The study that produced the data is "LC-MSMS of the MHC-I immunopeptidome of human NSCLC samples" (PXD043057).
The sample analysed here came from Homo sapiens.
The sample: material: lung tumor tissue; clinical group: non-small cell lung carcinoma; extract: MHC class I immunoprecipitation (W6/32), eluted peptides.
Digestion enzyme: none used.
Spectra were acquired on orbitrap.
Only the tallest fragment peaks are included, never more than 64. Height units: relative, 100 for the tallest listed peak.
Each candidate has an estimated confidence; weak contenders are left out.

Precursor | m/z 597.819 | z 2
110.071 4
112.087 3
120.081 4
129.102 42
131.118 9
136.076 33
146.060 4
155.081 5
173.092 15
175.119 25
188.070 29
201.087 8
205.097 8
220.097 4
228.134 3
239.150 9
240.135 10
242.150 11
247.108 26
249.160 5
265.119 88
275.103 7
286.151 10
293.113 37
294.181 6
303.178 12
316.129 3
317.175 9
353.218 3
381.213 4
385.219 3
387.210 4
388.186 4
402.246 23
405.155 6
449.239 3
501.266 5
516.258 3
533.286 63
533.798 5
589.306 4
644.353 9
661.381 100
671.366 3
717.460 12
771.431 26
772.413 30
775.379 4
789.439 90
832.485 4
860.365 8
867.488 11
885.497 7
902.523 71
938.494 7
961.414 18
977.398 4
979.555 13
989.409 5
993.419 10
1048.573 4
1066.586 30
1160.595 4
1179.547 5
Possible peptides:
#1 EYLQKMVQR [high, 99%]
PTMs: none | Elemental formula: C52H87N15O15S | Backbone bonds with an ion: 7 of 8 | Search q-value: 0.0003 | Protein: Structural maintenance of chromosomes protein 5 (SMC5, Q8IY18) | Position in protein: 234-242 | Observed mass: 1193.623 Da | Order not fixed by the main ion series: E1-Y2
Fragment matches:
110.071 4 ?
112.087 3 Imm-R-NH3
120.081 4 ?
129.102 42 ?
131.118 9 ?
136.076 33 Imm-Y
146.060 4 ?
155.081 5 ?
173.092 15 ?
175.119 25 y1
188.070 29 ?
201.087 8 ?
205.097 8 ?
220.097 4 ?
228.134 3 int VQ
239.150 9 ?
240.135 10 ?
242.150 11 int LQ
247.108 26 ?
249.160 5 ?
265.119 88 a2
275.103 7 b2-H2O
286.151 10 y2-NH3
293.113 37 b2
294.181 6 ?
303.178 12 y2
316.129 3 ?
317.175 9 ?
353.218 3 ?
381.213 4 ?
385.219 3 y3-NH3
387.210 4 ?
388.186 4 b3-H2O
402.246 23 y3
405.155 6 ?
449.239 3 ?
501.266 5 ?
516.258 3 y4-NH3
533.286 63 y4
533.798 5 ?
589.306 4 precursor-NH3++
644.353 9 ?
661.381 100 y5
671.366 3 ?
717.460 12 ?
771.431 26 ?
772.413 30 y6-NH3
775.379 4 b6-H2O
789.439 90 y6
832.485 4 ?
860.365 8 ?
867.488 11 ?
885.497 7 y7-NH3
902.523 71 y7
938.494 7 ?
961.414 18 ?
977.398 4 ?
979.555 13 ?
989.409 5 ?
993.419 10 ?
1048.573 4 ?
1066.586 30 ?
1160.595 4 ?
1179.547 5 ?